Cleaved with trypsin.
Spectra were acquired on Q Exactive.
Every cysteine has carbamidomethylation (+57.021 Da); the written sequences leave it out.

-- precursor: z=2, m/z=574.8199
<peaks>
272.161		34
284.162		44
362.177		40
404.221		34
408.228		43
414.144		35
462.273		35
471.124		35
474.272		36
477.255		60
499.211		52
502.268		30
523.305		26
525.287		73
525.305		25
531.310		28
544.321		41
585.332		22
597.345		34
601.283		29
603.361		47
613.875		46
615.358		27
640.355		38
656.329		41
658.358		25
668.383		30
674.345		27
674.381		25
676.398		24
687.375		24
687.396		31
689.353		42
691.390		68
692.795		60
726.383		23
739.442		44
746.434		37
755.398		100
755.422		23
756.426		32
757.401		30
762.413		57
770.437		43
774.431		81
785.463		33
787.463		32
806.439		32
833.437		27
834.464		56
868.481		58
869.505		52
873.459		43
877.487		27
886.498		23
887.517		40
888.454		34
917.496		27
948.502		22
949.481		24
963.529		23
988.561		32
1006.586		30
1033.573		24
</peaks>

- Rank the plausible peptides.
  1. TVAAPSVFIFP: 0.99

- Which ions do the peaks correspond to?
  806.44: y7 | 877.49: y8 | 948.50: y9 | 272.16: b3 | 886.50: b9 | 1033.57: b10 | 691.39: y6-18 | 755.40: b8-18 | 868.48: b9-18

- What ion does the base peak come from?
  The m/z 755.398 peak is b8-18, meaning the first 8 residues (TVAAPSVF), charge 1+ after loss of water.

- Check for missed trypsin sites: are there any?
  It has none.

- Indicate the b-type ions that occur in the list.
  b3, b9 and b10.

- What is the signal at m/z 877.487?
  You are looking at y8 at m/z 877.487, which corresponds to the last 8 residues (APSVFIFP), charge 1+.